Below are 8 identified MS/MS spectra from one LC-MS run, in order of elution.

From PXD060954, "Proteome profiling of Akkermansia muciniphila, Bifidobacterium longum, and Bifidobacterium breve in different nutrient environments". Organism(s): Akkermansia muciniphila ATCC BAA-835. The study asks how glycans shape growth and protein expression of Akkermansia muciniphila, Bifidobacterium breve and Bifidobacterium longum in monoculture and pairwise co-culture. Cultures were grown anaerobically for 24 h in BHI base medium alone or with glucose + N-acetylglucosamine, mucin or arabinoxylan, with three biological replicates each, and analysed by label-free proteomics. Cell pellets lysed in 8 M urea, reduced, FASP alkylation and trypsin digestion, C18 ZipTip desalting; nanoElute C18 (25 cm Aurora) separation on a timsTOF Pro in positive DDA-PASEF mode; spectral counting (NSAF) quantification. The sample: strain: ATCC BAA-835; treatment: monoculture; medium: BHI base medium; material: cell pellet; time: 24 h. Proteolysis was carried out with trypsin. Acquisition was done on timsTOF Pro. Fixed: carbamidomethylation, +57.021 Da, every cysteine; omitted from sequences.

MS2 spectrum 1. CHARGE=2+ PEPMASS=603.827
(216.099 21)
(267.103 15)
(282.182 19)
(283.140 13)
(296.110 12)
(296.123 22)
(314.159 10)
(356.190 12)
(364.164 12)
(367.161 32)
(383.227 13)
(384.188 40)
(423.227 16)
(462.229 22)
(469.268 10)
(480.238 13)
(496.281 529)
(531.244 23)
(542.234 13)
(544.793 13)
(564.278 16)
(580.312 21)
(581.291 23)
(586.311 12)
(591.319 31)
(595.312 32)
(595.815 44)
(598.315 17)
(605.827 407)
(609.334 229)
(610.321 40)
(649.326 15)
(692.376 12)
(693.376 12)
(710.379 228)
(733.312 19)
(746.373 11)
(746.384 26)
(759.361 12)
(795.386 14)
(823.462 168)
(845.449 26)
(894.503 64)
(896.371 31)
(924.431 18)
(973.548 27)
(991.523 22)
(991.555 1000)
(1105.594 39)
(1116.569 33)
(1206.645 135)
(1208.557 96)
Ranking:
* TNPALTPEHVK | very strong, 99%
Assignments: 609.334: y5; 710.379: y6; 823.462: y7; 894.503: y8; 991.555: y9; 496.281: y9^2+; 1105.594: y10; 216.099: b2; 384.188: b4; 598.315: b6; 591.319: y5-18; 692.376: y6-18; 973.548: y9-18; 544.793: y10-17^2+; 296.123: b3-17; 367.161: b4-17; 480.238: b5-17; 580.312: b6-18; 581.291: b6-17; 356.190: a4; 595.312: precursor-17^2+; 1206.645: precursor; 282.182: PAL internal; 283.140: NPA internal; 364.164: PEH internal; 383.227: PALT internal; 595.815: precursor-17^2+ 13C

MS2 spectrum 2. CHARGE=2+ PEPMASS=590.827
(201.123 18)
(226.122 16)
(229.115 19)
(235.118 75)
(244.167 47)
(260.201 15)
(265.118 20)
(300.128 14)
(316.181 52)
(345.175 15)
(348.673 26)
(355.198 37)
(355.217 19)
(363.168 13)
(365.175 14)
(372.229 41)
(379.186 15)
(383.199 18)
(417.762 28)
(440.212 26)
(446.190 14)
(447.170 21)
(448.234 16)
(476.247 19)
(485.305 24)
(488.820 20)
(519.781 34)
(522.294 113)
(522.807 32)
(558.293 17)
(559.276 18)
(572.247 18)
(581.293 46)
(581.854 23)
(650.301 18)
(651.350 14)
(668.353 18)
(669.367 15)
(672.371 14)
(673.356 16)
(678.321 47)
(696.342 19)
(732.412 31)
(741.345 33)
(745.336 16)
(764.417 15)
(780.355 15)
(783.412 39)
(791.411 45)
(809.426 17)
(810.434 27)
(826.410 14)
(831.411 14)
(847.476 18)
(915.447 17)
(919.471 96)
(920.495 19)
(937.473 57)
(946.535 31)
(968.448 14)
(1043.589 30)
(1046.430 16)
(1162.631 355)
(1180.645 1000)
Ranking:
* HPVNTFIQPK | very strong, 99%
Assignments: 244.167: y2; 372.229: y3; 485.305: y4; 847.476: y7; 946.535: y8; 1043.589: y9; 522.294: y9^2+; 235.118: b2; 448.234: b4; 696.342: b6; 348.673: b6^2+; 809.426: b7; 937.473: b8; 355.198: y3-17; 316.181: b3-18; 791.411: b7-18; 919.471: b8-18; 668.353: a6; 1180.645: precursor; 363.168: NTF internal; 476.247: NTFI internal; 672.371: PVNTFI internal

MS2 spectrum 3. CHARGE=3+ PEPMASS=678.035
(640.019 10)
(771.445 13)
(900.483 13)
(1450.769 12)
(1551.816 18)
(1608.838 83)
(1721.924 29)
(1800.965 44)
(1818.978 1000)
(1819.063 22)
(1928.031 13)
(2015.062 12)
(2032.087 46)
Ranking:
* NVPLGTSVHNIEIRPGSGGK | strong, 90%
Assignments: 771.445: y8; 900.483: y9; 1450.769: y14; 1551.816: y15; 1608.838: y16; 1721.924: y17; 1818.978: y18; 640.019: y19^3+; 1800.965: y18-18; 2032.087: precursor

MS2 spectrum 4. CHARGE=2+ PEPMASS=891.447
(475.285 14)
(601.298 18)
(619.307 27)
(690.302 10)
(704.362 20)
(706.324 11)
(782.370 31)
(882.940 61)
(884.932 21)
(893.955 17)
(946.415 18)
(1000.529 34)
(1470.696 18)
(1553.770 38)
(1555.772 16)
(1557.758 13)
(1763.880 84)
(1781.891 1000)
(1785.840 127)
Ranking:
* EVFKDYPEAVENTLK | strong, 90%
Assignments: 475.285: y4; 1000.529: y9; 1553.770: y13; 619.307: b5; 782.370: b6; 601.298: b5-18; 882.940: precursor-17^2+; 1781.891: precursor

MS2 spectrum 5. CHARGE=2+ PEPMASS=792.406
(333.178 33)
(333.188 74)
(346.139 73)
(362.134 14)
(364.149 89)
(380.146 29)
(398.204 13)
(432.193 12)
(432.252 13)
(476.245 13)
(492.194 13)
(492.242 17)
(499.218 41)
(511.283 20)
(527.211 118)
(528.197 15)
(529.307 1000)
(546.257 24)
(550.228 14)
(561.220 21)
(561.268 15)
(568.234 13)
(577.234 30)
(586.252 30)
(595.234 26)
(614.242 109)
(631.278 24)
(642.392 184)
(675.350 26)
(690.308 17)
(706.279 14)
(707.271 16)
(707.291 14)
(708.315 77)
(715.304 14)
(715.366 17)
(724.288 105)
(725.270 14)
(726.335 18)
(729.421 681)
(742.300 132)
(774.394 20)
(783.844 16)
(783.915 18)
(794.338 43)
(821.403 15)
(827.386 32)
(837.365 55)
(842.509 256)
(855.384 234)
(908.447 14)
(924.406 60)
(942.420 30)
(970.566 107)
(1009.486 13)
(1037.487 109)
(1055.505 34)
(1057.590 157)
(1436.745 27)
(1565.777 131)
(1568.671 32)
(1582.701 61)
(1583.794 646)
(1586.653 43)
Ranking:
* FSEYSQISIPVTGR | very strong, 99%
Assignments: 333.188: y3; 432.252: y4; 529.307: y5; 642.392: y6; 729.421: y7; 842.509: y8; 970.566: y9; 1057.590: y10; 675.350: y12^2+; 1436.745: y13; 364.149: b3; 527.211: b4; 614.242: b5; 742.300: b6; 855.384: b7; 942.420: b8; 1055.505: b9; 346.139: b3-18; 724.288: b6-18; 725.270: b6-17; 837.365: b7-18; 924.406: b8-18; 1037.487: b9-18; 499.218: a4; 586.252: a5; 827.386: a7; 1583.794: precursor; 362.134: SEY-18 internal; 380.146: SEY internal; 492.242: YSQI internal

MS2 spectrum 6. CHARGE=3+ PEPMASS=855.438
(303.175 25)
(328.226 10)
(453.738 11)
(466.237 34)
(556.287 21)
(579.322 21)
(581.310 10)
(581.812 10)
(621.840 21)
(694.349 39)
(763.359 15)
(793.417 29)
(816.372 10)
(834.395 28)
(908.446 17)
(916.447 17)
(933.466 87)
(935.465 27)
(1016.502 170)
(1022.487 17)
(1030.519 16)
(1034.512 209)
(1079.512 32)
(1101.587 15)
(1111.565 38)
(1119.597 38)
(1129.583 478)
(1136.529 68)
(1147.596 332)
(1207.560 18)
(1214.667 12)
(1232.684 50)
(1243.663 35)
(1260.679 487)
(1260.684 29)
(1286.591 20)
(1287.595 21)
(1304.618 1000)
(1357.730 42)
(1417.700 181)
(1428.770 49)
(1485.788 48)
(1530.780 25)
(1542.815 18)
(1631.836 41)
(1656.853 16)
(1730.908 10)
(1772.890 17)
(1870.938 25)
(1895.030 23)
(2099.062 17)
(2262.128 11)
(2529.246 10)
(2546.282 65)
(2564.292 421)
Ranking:
* QKVEDYAVTILPAGGNDVDLYQR | very strong, 99%
Assignments: 303.175: y2; 466.237: y3; 579.322: y4; 694.349: y5; 793.417: y6; 908.446: y7; 1022.487: y8; 1079.512: y9; 1136.529: y10; 1207.560: y11; 1304.618: y12; 1417.700: y13; 1530.780: y14; 1631.836: y15; 1730.908: y16; 763.359: b6; 834.395: b7; 933.466: b8; 1034.512: b9; 1147.596: b10; 1260.684: b11; 1357.730: b12; 1428.770: b13; 1485.788: b14; 1542.815: b15; 1656.853: b16; 1870.938: b18; 2099.062: b20; 2262.128: b21; 1287.595: y12-17; 916.447: b8-17; 1016.502: b9-18; 1129.583: b10-18; 1243.663: b11-17; 621.840: b11-18^2+; 1119.597: a10; 1232.684: a11; 2564.292: precursor

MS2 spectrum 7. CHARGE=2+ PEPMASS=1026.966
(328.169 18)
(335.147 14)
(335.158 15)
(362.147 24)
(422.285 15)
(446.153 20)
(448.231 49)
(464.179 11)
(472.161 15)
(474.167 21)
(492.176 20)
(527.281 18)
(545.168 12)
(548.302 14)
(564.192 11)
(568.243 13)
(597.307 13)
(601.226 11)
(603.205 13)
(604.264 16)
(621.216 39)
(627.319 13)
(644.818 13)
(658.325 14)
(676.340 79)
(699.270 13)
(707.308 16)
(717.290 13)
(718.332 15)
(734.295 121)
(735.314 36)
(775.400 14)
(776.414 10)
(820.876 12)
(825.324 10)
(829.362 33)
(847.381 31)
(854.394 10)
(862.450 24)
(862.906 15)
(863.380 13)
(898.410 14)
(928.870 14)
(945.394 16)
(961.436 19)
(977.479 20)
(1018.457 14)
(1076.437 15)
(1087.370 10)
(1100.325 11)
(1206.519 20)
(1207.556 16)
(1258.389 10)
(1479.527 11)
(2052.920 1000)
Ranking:
* SDGTMEILNDDSVEVLCR | very strong, 99%
Assignments: 335.147: y2; 448.231: y3; 676.340: y5; 775.400: y6; 862.450: y7; 977.479: y8; 1206.519: y10; 492.176: b5; 621.216: b6; 734.295: b7; 847.381: b8; 961.436: b9; 1076.437: b10; 658.325: y5-18; 474.167: b5-18; 603.205: b6-18; 829.362: b8-18; 464.179: a5; 1018.457: precursor-17^2+; 2052.920: precursor

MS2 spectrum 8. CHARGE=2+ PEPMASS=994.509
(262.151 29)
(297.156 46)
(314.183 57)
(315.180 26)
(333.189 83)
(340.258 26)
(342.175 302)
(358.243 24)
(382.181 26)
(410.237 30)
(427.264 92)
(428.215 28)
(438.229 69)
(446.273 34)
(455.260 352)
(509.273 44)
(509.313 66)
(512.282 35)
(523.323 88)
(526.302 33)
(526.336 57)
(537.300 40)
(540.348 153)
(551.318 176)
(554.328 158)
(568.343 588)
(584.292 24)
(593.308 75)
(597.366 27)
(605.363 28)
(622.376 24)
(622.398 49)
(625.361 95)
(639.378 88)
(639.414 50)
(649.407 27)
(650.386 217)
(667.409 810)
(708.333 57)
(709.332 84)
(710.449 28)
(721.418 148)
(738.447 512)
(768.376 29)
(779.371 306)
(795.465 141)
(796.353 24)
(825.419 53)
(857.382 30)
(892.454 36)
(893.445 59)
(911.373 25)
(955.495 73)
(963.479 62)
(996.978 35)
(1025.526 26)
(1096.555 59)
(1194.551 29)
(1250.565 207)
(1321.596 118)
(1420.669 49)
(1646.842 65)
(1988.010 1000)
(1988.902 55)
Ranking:
* GGNIILVAGDDAIADM(+15.99)LASR | very strong, 99%
Assignments: 262.151: y2; 333.189: y3; 446.273: y4; 593.308: y5; 708.333: y6; 779.371: y7; 892.454: y8; 963.479: y9; 1250.565: y12; 1321.596: y13; 1420.669: y14; 1646.842: y16; 342.175: b4; 455.260: b5; 568.343: b6; 667.409: b7; 738.447: b8; 795.465: b9; 1025.526: b11; 1096.555: b12; 315.180: y3-18; 438.229: b5-17; 551.318: b6-17; 649.407: b7-18; 650.386: b7-17; 721.418: b8-17; 314.183: a4; 427.264: a5; 540.348: a6; 639.414: a7; 1988.010: precursor; 340.258: IIL internal